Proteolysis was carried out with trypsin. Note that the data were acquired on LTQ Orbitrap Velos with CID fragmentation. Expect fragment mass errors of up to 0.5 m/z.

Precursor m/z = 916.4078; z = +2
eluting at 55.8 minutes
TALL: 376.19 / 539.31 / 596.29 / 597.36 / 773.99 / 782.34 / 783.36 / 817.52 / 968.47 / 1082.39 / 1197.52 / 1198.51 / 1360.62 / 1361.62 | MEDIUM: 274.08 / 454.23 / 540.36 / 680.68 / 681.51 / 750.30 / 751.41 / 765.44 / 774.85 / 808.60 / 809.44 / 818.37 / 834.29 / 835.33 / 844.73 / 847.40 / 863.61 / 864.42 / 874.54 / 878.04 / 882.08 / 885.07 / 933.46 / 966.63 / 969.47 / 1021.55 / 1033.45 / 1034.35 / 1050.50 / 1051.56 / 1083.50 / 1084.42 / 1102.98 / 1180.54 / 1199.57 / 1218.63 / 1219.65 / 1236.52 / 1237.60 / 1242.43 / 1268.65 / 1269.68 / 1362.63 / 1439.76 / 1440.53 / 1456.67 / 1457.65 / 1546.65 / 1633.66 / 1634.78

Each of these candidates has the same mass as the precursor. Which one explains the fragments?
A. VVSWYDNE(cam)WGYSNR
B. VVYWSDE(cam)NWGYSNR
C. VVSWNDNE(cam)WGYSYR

A, peptide VVSWYDNE(cam)WGYSNR. The number of matched b and y ions is 18 for A, 12 for B and 6 for C.

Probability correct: 0.90
Annotation: 376.19 -> y3, 454.23 -> b4-18, 539.31 -> y4, 540.36 -> y4 M+1, 596.29 -> y5, 597.36 -> y5 M+1, 680.68 -> y10(2+), 750.30 -> b6, 773.99 -> y11(2+), 782.34 -> y6, 783.36 -> y6 M+1, 808.60 -> y12-18(2+), 817.52 -> y12(2+), 847.40 -> b7-17, 864.42 -> b7, 968.47 -> y7, 969.47 -> y7 M+1, 1033.45 -> b8-17, 1050.50 -> b8, 1051.56 -> b8 M+1, 1082.39 -> y8, 1083.50 -> y8 M+1, 1180.54 -> y9-17, 1197.52 -> y9, 1198.51 -> y9 M+1, 1218.63 -> b9-18, 1236.52 -> b9, 1237.60 -> b9 M+1, 1360.62 -> y10, 1361.62 -> y10 M+1, 1456.67 -> b11, 1457.65 -> b11 M+1, 1546.65 -> y11, 1633.66 -> y12, 1634.78 -> y12 M+1